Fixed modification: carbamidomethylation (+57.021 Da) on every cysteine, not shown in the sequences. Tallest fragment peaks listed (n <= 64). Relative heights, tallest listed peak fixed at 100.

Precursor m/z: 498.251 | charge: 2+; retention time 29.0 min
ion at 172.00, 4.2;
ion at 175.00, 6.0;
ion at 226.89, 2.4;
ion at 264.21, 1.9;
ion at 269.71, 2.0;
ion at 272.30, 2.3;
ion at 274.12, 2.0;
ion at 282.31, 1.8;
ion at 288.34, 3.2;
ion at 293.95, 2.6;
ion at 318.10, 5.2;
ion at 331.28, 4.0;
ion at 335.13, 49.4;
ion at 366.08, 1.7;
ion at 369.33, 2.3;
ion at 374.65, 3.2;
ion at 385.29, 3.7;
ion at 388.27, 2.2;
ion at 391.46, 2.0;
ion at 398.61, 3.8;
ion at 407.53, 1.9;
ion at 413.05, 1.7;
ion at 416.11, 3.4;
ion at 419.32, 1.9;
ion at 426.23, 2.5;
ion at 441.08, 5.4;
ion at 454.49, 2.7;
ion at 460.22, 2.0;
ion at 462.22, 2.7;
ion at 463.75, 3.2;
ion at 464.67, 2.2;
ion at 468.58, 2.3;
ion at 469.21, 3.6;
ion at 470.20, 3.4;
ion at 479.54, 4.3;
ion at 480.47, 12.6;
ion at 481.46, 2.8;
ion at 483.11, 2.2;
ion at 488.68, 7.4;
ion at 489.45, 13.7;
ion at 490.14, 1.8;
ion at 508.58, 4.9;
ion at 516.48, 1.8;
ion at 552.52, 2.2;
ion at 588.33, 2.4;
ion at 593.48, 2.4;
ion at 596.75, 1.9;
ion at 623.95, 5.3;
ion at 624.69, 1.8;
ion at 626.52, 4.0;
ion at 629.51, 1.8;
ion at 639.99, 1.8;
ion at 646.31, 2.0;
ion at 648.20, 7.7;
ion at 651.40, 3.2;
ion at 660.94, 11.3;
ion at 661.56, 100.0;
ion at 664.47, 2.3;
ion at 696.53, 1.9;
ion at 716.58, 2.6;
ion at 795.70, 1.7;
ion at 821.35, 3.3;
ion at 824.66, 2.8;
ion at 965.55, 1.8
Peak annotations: y1 +R (175.00), y2 +I (288.34), y5 +PFE (661.56), b2 +NG (172.00), b3 +Y (335.13), b7 (821.35), b3-NH3 (318.10), prec-H2O^2 (489.45)
ID: NGYPFEIR
How sure: strong
Chemical formula: C46H66N12O13
Share of listed intensity explained: 51%
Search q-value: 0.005
Residues the ladder does not order: N1-G2, P4-E6

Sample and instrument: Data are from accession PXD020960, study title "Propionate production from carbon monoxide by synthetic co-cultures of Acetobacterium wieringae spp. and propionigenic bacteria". The study's record names Acetobacterium wieringae and Anaerotignum neopropionicum DSM 3847. The sample: strain: Acetobacterium wieringae strain JM + Anaerotignum neopropionicum DSM 3847; material: cell pellet; treatment: carbon monoxide with 20 mM acetate; medium: basal medium with 1 mM formate, 0.1 g/L yeast extract, 20 mM acetate, CO/N2/CO2 (50:30:20) headspace; time: day 4; extract: SDS lysate, in-gel trypsin digest; fraction: gel slice 1. Protease: trypsin. Which instrument and fragmentation? LTQ Orbitrap and CID. The fragment scans are low resolution (about ±0.5 m/z).